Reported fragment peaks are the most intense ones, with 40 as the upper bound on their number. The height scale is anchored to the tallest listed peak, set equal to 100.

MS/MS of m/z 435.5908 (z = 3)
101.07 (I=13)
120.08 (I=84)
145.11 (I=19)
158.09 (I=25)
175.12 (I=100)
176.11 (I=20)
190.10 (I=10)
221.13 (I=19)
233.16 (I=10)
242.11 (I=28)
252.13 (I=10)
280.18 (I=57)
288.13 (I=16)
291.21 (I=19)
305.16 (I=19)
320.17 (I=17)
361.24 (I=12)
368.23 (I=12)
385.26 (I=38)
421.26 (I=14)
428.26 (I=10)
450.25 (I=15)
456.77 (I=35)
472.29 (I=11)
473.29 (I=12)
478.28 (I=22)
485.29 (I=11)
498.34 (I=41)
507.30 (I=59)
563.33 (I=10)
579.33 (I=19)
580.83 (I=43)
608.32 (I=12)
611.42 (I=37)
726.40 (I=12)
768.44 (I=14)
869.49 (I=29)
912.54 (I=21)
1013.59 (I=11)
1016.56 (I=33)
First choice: [iTRAQ4plex]-FGTM[Oxidation]PLLPIR
Est. probability: 90%
Modifications: an iTRAQ 4-plex tag on the N-terminus and oxidation on M4; Elemental formula: C58[13C]3H101N14[15N]O14S; Species: Mus musculus; Observed mass: 1303.751 Da; Stretches of unproven order: G2-T3, M4-P5, P8-I9
Peaks accounted for: 120.08: Imm-F, 145.11: intact tag, 158.09: y1-NH3, 175.12: y1, 368.23: y3-NH3, 385.26: y3, 428.26: y7²⁺, 450.25: b3, 498.34: y4, 507.30: y9²⁺, 611.42: y5

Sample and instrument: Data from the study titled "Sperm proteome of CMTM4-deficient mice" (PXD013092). Source species: Mus musculus. Experimental condition: material: sperm; itraq mix: Cmtm4 knockout and wild type. Digested with trypsin. Measured on Q Exactive.